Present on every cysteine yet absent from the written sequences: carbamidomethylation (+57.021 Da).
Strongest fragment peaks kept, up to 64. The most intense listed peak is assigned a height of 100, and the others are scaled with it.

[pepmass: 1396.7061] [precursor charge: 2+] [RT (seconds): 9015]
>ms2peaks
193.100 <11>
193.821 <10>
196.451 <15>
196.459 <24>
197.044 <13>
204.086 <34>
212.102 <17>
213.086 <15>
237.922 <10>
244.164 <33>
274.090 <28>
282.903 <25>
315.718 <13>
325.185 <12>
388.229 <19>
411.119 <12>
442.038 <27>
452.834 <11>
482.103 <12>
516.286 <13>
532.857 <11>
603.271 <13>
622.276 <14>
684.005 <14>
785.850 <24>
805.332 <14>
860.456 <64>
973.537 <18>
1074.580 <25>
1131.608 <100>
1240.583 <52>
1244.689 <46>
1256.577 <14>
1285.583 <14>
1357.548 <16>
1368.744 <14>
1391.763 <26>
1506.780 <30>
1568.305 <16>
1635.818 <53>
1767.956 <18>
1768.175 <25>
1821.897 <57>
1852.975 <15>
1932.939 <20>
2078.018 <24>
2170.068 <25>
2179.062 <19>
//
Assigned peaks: 388.23 y3, 516.29 y4, 860.46 y8, 973.54 y9, 1074.58 y10, 1131.61 y11, 1244.69 y12, 1391.76 y13, 1506.78 y14, 1635.82 y15, 1821.90 y16, 2078.02 y18, 2179.06 y19, 1932.94 b17
Candidate sequences: {"LGSENLTQQWEDFLGTIGTSVQNVR": "90%"}
Mods: none
Formula: C121H190N34O42
Monoisotopic mass: 2791.3777 Da
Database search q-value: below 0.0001
Precursor neutral mass: 2791.398 Da

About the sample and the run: The sample analysed here came from Sparus aurata. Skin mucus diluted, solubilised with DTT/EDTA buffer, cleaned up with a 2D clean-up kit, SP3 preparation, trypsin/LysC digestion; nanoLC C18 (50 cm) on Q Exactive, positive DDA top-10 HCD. Sample details: material: skin mucus; treatment: hypoxia. Digested with trypsin. Data were collected on Q Exactive.